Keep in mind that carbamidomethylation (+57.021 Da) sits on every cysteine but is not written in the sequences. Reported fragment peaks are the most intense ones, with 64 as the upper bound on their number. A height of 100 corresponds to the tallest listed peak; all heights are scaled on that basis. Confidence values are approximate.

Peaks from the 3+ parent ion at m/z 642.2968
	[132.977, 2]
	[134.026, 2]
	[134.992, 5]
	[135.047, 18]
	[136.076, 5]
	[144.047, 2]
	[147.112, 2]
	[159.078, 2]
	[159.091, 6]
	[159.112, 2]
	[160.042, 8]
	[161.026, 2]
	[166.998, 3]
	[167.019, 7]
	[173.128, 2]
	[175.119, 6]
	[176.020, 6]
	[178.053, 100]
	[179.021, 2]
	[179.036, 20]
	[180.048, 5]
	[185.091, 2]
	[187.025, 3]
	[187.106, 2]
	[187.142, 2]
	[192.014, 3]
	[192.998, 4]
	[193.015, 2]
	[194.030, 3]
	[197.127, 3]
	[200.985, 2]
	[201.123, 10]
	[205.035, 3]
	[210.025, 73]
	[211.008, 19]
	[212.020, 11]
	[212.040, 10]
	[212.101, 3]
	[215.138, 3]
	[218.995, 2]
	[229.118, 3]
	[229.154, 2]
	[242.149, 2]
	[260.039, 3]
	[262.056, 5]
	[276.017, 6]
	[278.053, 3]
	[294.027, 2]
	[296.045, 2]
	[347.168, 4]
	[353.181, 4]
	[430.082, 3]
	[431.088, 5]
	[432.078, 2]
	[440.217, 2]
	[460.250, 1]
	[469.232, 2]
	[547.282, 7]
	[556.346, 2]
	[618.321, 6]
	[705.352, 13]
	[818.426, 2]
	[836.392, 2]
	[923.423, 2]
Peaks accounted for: y1 +R 175.12 | y3 +GD 347.17 | y4 +L 460.25 | y5 +S 547.28 | y6 +A 618.32 | y7 +S 705.35 | y7^2 353.18 | y8 +M 836.39 | y9 +S 923.42 | a2 215.14
Candidate: EIQMTQSPSSMSASLGDR, probability 0.90
Mods: none
Molecular formula: C76H129N23O31S2
Calculated monoisotopic mass: 1923.8666 Da
Matched intensity: 11%
From protein: Immunoglobulin kappa variable 14-130 (Igkv14-130, A0A0G2JF45)
Measured neutral mass: 1923.869 Da
Stretches of unproven order: E1-S9, G16-D17

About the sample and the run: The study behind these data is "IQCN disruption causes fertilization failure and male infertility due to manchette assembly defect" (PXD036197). Taxon: Mus musculus. Digestion was done with trypsin. Note that the instrument was Q Exactive HF. Multiply charged fragments may be listed at their singly charged m/z, since the data were charge-deconvoluted.